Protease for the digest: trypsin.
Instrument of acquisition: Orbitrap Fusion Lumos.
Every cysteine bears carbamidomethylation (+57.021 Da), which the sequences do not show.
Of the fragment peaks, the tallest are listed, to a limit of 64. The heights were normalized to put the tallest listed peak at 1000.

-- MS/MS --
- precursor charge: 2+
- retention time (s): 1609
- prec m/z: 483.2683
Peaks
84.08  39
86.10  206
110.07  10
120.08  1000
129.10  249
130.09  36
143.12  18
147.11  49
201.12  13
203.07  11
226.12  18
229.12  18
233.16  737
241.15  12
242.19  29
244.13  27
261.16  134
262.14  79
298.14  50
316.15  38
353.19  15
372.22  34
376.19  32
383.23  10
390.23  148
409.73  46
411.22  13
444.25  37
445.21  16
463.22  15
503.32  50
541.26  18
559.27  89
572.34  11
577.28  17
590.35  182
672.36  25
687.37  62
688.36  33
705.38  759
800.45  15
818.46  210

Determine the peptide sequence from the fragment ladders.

The precursor is at m/z 483.2683, its charge is 2+, and its neutral mass is 964.522 Da.

y ions read from the C-terminal end; the starting point is water plus a proton (19.018):
y1 147.11: +128.09 = K
y2 262.14: +115.03 = D
y3 390.23: +128.09 = K
y4 503.32: +113.09 = L/I
y5 590.35: +87.03 = S
y6 705.38: +115.03 = D
y7 818.46: +113.08 = L/I
From the final y ion to the full peptide (MH+): 147.07 = F

b ladder (N-terminus first), start = proton (1.007):
b2 261.16: +260.15 = a gap (could be F + L/I, in either order)
b3 376.19: +115.03 = D
b4 463.22: +87.03 = S

The matched peptide is FLDSIKDK, calculated mass 964.523 Da. The masses do not tell L from I, so that choice is not read from the ladders.

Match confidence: confident, 99%
Ion assignments:
147.11 → y(1) +K
262.14 → y(2) +D
390.23 → y(3) +K
503.32 → y(4) +I
590.35 → y(5) +S
705.38 → y(6) +D
353.19 → y(6)++
818.46 → y(7) +L
409.73 → y(7)++
261.16 → b(2) +FL
376.19 → b(3) +D
463.22 → b(4) +S
129.10 → y(1)-H2O
130.09 → y(1)-NH3
244.13 → y(2)-H2O
372.22 → y(3)-H2O
572.34 → y(5)-H2O
800.45 → y(7)-H2O
445.21 → b(4)-H2O
687.37 → b(6)-NH3
233.16 → a(2)
201.12 → int(SI)
203.07 → int(DS)
229.12 → int(LD)
242.19 → int(IK)
298.14 → int(LDS-H2O)
316.15 → int(LDS)
444.25 → int(DSIK)
84.08 → imm(K-NH3)
86.10 → imm(L/I)
120.08 → imm(F)